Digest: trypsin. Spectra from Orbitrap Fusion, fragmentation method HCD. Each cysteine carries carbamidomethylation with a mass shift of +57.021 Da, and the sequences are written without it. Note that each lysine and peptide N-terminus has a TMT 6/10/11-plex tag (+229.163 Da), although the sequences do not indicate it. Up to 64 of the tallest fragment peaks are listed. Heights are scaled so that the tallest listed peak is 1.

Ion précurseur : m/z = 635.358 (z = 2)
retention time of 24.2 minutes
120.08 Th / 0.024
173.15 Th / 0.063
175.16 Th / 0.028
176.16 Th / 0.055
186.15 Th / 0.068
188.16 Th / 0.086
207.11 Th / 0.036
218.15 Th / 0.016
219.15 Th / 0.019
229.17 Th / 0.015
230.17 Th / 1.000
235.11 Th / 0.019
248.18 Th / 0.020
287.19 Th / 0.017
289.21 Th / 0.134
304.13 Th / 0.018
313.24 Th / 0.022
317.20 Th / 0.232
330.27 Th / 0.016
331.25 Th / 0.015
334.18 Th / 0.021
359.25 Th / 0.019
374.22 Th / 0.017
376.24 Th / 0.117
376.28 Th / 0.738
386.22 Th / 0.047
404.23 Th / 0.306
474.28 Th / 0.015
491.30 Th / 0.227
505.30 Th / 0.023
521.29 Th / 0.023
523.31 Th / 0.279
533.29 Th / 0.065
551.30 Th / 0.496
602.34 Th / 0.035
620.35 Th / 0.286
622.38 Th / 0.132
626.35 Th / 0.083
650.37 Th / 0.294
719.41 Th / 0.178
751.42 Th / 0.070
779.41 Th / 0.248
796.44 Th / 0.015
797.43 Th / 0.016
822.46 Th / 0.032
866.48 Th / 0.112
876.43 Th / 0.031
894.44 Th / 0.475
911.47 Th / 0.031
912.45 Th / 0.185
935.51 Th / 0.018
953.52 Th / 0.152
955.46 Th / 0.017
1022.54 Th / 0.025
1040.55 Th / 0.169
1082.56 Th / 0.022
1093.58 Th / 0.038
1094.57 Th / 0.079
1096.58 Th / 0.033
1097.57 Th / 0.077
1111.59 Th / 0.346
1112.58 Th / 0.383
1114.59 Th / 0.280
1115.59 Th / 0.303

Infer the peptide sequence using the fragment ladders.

The precursor appears at m/z 635.358 with charge 2+; its neutral mass is 1268.701 Da.

Starting from water plus a proton (19.018), the y series reads from the C-terminus:
y1 376.28: +357.26 = K(+229.16)
y2 491.30: +115.02 = D
y3 620.35: +129.05 = E
y4 719.41: +99.06 = V
y5 866.48: +147.07 = F
y6 953.52: +87.04 = S
How far from the last y ion to MH+? 316.19 = S with the terminal +229.16

b ions read from the N-terminal end; the starting point is a proton (1.007):
b1 317.20: +316.19 = S with the terminal +229.16
b2 404.23: +87.03 = S
b3 551.30: +147.07 = F
b4 650.37: +99.07 = V
b5 779.41: +129.04 = E
b6 894.44: +115.03 = D
Remaining mass between the last b ion and MH+ - H2O: 357.26 = K(+229.16)

SSFVEDK is the matched peptide, and its calculated mass is 1268.702 Da.

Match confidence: 0.99
Fragment matches:
- Imm-F, 120.08
- SF-CO internal, 207.11
- tag ion, 230.17
- SF internal, 235.11
- a1, 289.21
- b1, 317.20
- SFV internal, 334.18
- y1-NH3, 359.25
- a2, 376.24
- y1, 376.28
- b2-H2O, 386.22
- b2, 404.23
- y2-NH3, 474.28
- y2, 491.30
- a3, 523.31
- b3-H2O, 533.29
- b3, 551.30
- y3-H2O, 602.34
- y3, 620.35
- a4, 622.38
- precursor-H2O++, 626.35
- b4, 650.37
- y4, 719.41
- a5, 751.42
- b5, 779.41
- y5, 866.48
- b6-H2O, 876.43
- b6, 894.44
- y6-H2O, 935.51
- y6, 953.52